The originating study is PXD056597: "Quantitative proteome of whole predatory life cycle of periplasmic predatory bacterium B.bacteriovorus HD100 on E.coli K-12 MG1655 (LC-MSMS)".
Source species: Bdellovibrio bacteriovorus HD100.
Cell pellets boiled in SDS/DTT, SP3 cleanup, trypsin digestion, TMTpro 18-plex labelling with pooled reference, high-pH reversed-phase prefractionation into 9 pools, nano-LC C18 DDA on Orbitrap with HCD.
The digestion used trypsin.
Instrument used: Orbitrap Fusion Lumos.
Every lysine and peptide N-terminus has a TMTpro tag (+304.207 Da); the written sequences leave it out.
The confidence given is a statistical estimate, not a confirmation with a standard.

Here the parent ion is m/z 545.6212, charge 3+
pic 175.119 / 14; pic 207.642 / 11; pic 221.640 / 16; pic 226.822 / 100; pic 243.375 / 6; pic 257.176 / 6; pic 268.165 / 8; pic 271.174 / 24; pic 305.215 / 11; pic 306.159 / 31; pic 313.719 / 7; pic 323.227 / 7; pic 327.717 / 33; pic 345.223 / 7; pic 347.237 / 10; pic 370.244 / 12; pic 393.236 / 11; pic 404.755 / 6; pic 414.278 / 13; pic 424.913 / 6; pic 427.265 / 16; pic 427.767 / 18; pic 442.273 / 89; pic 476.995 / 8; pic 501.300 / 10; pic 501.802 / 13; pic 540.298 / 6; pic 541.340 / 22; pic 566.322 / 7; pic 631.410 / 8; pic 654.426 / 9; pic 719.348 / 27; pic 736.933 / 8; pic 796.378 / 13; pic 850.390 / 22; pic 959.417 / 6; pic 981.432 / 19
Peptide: HVLMMALNDMR
Chance of being right: 99%
Modifications: only the fixed ones
Molecular formula: C63[13C]7H120N18[15N]2O18S3
Calculated mass: 1633.8427 Da
Precursor error: -0.6 ppm
Intensity explained: 53%
Bond coverage: 7 of 10
Organism: Bdellovibrio bacteriovorus
Neutral mass: 1633.842 Da
Residues the ladder does not order: A6-D9
Explained peaks: 442.273 -> b(1), 327.717 -> b(3)(2+), 306.159 -> y(2), 719.348 -> y(6), 271.174 -> b(2)(2+), 850.390 -> y(7), 541.340 -> b(2), 981.432 -> y(8), 221.640 -> b(1)(2+), 175.119 -> y(1), 414.278 -> a(1), 305.215 -> intact tag, 393.236 -> b(4)(2+), 654.426 -> b(3)